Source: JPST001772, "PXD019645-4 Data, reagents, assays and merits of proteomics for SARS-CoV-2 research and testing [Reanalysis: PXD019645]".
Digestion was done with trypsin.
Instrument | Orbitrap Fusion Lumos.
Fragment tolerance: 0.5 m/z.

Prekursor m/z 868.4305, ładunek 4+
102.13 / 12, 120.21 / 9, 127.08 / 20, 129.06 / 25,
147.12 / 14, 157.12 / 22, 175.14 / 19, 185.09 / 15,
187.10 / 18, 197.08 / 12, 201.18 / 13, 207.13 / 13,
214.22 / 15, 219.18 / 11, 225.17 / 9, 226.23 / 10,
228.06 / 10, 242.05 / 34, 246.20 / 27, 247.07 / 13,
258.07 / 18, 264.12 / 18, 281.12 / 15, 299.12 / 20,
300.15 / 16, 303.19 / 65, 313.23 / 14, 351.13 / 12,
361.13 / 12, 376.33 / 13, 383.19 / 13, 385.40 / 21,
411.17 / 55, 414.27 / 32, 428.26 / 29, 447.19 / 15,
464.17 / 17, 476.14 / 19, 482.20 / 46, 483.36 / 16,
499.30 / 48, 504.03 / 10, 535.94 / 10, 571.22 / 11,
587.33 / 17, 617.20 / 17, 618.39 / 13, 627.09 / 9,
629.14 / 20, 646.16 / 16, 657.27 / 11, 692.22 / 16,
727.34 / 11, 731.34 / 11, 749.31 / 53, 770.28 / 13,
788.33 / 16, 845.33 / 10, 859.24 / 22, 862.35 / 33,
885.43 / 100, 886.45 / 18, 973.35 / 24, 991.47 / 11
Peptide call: KGDGTQNSANPSPSGGDSALSGELSASLPGLLSDKR
Certainty: strong, 90%
Intensity explained: 25%
Cleavages seen: 9 of 35
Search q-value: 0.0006
Neutral mass: 3469.693 Da
Ion assignments:
175.14 y1
303.19 y2
351.13 b7²⁺
535.94 b11²⁺
587.33 b6
731.34 y6
770.28 b8-H2O
788.33 b8 or y7
859.24 b9
885.43 y8
886.45 y8 13C
973.35 b10